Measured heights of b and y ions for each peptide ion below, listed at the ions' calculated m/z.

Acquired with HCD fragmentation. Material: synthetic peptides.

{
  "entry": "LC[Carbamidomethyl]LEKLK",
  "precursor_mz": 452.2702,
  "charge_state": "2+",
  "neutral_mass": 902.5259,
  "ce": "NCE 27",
  "peakList": {"790.449": [0.48, "y6"],"757.428": [0.07, "b6"],"644.344": [0.06, "b5"],"630.419": [1.00, "y5"],"517.334": [0.21, "y4"],"516.249": [0.04, "b4"],"395.728": [0.56, "y6^2"],"388.292": [0.12, "y3"],"387.206": [0.09, "b3"],"274.122": [0.51, "b2"],"260.197": [0.06, "y2"],"147.113": [0.12, "y1"]}
}

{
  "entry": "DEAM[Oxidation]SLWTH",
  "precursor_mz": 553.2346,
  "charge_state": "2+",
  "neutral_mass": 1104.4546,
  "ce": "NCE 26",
  "peakList": {"861.392": [0.86, "y7"],"790.355": [0.62, "y6"],"663.265": [0.04, "b6"],"643.320": [0.96, "y5"],"556.288": [0.20, "y4"],"550.181": [0.04, "b5"],"463.149": [0.17, "b4"],"443.204": [0.52, "y3"],"431.200": [0.55, "y7^2"],"395.681": [0.11, "y6^2"],"316.114": [0.46, "b3"],"257.124": [0.32, "y2"],"245.077": [1.00, "b2"],"156.077": [0.41, "y1"]}
}

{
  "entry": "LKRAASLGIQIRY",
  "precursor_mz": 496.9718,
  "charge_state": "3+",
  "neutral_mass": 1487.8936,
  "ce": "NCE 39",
  "peakList": {"949.547": [0.01, "y8"],"910.583": [0.03, "b9"],"862.515": [0.04, "y7"],"797.499": [0.46, "b8"],"749.430": [0.62, "y6"],"740.478": [0.06, "b7"],"692.409": [0.17, "y5"],"688.412": [0.09, "y12^2"],"627.394": [0.20, "b6"],"624.365": [0.04, "y11^2"],"579.325": [1.00, "y4"],"540.362": [0.11, "b5"],"469.325": [0.03, "b4"],"455.795": [0.01, "b9^2"],"451.266": [0.38, "y3"],"398.287": [0.04, "b3"],"370.742": [0.02, "b7^2"],"338.182": [0.18, "y2"],"314.200": [0.03, "b6^2"],"270.684": [0.01, "b5^2"],"242.186": [0.01, "b2"],"182.081": [0.05, "y1"]}
}

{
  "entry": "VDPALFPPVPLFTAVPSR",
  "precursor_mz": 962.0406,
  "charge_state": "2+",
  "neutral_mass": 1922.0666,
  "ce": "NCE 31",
  "peakList": {"1540.889": [0.03, "y14"],"1427.805": [0.20, "y13"],"1280.736": [1.00, "y12"],"1183.683": [0.12, "y11"],"1086.631": [0.01, "y10"],"987.562": [0.13, "y9"],"777.425": [0.01, "y7"],"643.345": [0.18, "b6"],"640.872": [0.51, "y12^2"],"630.357": [0.02, "y6"],"496.277": [0.15, "b5"],"494.285": [0.02, "y9^2"],"383.193": [0.08, "b4"],"359.204": [0.07, "y3"],"312.155": [0.03, "b3"]}
}

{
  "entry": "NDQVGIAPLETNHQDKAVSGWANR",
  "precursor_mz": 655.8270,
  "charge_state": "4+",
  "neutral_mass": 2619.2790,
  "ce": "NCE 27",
  "peakList": {"1103.559": [0.01, "y10"],"1082.548": [0.06, "y20^2"],"997.496": [0.18, "y18^2"],"988.532": [0.02, "y9"],"961.977": [0.65, "y17^2"],"913.451": [0.08, "y16^2"],"860.437": [0.05, "y8"],"856.909": [0.11, "y15^2"],"792.387": [0.15, "y14^2"],"789.400": [0.06, "y7"],"755.057": [0.13, "y21^3"],"741.863": [0.03, "y13^2"],"722.035": [0.42, "y20^3"],"703.027": [0.07, "y19^3"],"698.347": [0.01, "b7"],"692.343": [0.02, "b20^3"],"690.332": [0.20, "y6"],"684.842": [0.03, "y12^2"],"665.333": [0.69, "y18^3"],"641.654": [1.00, "y17^3"],"627.310": [0.03, "b6"],"616.313": [0.01, "y11^2"],"609.303": [0.03, "y16^3"],"603.300": [0.10, "y5"],"546.278": [0.03, "y4"],"514.226": [0.03, "b5"],"494.770": [0.02, "y9^2"],"457.204": [0.18, "b4"],"360.199": [0.03, "y3"],"358.136": [0.59, "b3"],"230.077": [0.16, "b2"],"175.119": [0.01, "y1"]}
}

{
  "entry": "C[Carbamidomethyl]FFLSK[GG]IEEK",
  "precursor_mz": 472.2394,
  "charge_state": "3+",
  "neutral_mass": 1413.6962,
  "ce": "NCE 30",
  "peakList": {"960.536": [0.09, "y7"],"897.429": [0.02, "b6"],"847.452": [0.42, "y6"],"760.420": [0.15, "y5"],"655.291": [0.09, "b5"],"568.259": [0.21, "b4"],"554.306": [0.05, "y8^2"],"518.282": [0.88, "y4"],"480.772": [0.09, "y7^2"],"455.175": [1.00, "b3"],"424.230": [0.13, "y6^2"],"405.198": [0.44, "y3"],"380.714": [0.05, "y5^2"],"308.106": [0.68, "b2"],"276.155": [0.47, "y2"],"259.645": [0.03, "y4^2"],"147.113": [0.33, "y1"]}
}

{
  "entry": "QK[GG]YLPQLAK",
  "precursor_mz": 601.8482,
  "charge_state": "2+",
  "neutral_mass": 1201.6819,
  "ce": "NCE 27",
  "peakList": {"1074.631": [0.02, "y8"],"1056.584": [0.03, "b8"],"985.547": [0.02, "b7"],"872.462": [0.04, "b6"],"832.493": [0.53, "y7"],"669.429": [0.21, "y6"],"647.351": [0.03, "b4"],"556.345": [1.00, "y5"],"537.819": [0.05, "y8^2"],"534.267": [0.03, "b3"],"493.277": [0.02, "b7^2"],"459.293": [0.03, "y4"],"436.735": [0.03, "b6^2"],"372.706": [0.01, "b5^2"],"371.204": [0.07, "b2"],"331.234": [0.11, "y3"],"218.150": [0.17, "y2"],"147.113": [0.11, "y1"]}
}

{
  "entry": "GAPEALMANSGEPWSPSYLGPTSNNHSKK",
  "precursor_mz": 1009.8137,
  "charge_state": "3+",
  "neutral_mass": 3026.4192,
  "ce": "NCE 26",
  "peakList": {"1899.935": [0.07, "y17"],"1616.803": [0.10, "y15"],"1529.771": [0.19, "y14"],"1401.661": [0.09, "y26^2"],"1337.140": [0.28, "y25^2"],"1301.621": [0.44, "y24^2"],"1245.079": [1.00, "y23^2"],"1182.623": [0.13, "y11"],"1179.559": [0.88, "y22^2"],"1144.041": [0.56, "y21^2"],"1128.499": [0.07, "b12"],"1087.019": [0.38, "y20^2"],"1069.538": [0.47, "y10"],"1043.503": [0.26, "y19^2"],"1014.992": [0.07, "y18^2"],"1012.517": [0.21, "y9"],"950.471": [0.87, "y17^2"],"942.435": [0.07, "b10"],"855.403": [0.06, "b9"],"808.905": [0.22, "y15^2"],"765.389": [0.38, "y14^2"],"741.360": [0.16, "b8"],"673.347": [0.06, "y12^2"],"670.323": [0.18, "b7"],"591.815": [0.10, "y11^2"],"539.282": [0.41, "b6"],"535.273": [0.37, "y10^2"],"506.762": [0.12, "y9^2"],"499.299": [0.04, "y4"],"426.198": [0.32, "b5"],"362.240": [0.06, "y3"],"355.161": [0.09, "b4"],"275.208": [0.04, "y2"],"226.119": [0.06, "b3"],"147.113": [0.04, "y1"],"129.066": [0.04, "b2"]}
}

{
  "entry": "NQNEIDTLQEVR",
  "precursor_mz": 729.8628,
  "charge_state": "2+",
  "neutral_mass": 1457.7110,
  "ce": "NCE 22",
  "peakList": {"1284.607": [0.04, "b11"],"1216.617": [1.00, "y10"],"1102.574": [0.36, "y9"],"1056.496": [0.05, "b9"],"973.531": [0.72, "y8"],"928.437": [0.15, "b8"],"860.447": [0.88, "y7"],"815.353": [0.04, "b7"],"745.420": [0.32, "y6"],"714.305": [0.05, "b6"],"672.841": [0.18, "y11^2"],"644.373": [0.22, "y5"],"608.812": [0.03, "y10^2"],"599.278": [0.25, "b5"],"531.289": [0.35, "y4"],"486.194": [0.49, "b4"],"403.230": [0.22, "y3"],"357.152": [0.15, "b3"],"274.187": [0.17, "y2"],"243.109": [0.72, "b2"],"175.119": [0.16, "y1"]}
}